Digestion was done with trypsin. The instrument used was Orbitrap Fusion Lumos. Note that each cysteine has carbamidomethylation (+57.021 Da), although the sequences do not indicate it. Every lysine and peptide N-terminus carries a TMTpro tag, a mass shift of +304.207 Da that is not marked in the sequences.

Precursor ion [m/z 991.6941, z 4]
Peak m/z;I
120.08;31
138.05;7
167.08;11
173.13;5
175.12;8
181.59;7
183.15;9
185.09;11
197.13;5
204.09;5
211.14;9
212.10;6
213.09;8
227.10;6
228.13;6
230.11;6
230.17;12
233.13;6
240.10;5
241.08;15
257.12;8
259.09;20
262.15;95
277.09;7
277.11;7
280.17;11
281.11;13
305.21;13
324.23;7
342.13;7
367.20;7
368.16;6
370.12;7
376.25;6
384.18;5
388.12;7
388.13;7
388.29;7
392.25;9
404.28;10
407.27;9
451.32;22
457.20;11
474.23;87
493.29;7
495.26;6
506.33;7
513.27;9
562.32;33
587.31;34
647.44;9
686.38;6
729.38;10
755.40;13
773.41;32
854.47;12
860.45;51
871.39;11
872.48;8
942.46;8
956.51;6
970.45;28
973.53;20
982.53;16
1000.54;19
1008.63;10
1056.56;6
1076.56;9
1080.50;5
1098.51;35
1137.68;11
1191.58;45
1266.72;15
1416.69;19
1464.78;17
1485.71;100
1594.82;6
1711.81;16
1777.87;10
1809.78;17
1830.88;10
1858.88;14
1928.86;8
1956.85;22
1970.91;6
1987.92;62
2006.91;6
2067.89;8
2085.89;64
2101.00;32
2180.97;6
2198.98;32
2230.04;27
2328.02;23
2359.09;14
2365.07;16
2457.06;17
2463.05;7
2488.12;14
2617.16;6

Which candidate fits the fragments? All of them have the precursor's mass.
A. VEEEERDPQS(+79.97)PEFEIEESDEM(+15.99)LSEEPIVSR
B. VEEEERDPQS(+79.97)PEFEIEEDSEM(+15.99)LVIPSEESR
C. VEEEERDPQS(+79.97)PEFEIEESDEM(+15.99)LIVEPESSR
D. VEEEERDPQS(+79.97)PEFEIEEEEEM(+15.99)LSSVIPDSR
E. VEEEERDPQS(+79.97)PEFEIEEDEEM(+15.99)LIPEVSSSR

D, that is, VEEEERDPQS(+79.97)PEFEIEEEEEM(+15.99)LSSVIPDSR.

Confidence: 99%
Fragment matches:
- imm F, 120.08
- y1, 175.12
- int(IP-CO), 183.15
- int(DP-CO), 185.09
- int(IP), 211.14
- int(DP), 213.09
- int(PE), 227.10
- int(EE-H2O), 241.08
- int(EE), 259.09
- y2, 262.15
- int(EM(+15.99)), 277.09
- cleaved tag, 305.21
- int(EEE-H2O), 370.12
- int(EEE), 388.13
- b1, 404.28
- y4-NH3, 457.20
- y4, 474.23
- y5, 587.31
- y6, 686.38
- y7-H2O, 755.40
- y7, 773.41
- y8, 860.45
- y9-NH3, 956.51
- y9, 973.53
- y10-CH4SO, 1056.56
- b6, 1076.56
- b7, 1191.58
- b9, 1416.69
- b10-H3PO4, 1485.71
- b12-H3PO4, 1711.81
- b12, 1809.78
- b13-H3PO4, 1858.88
- a13, 1928.86
- b13, 1956.85
- b14-H3PO4, 1987.92
- b14-H2O, 2067.89
- b14, 2085.89
- b15-H3PO4, 2101.00
- b15-H2O, 2180.97
- b15, 2198.98
- b16-H3PO4, 2230.04
- b16, 2328.02
- b17-H3PO4, 2359.09
- b17, 2457.06
- b18-H3PO4, 2488.12
- b19-H3PO4, 2617.16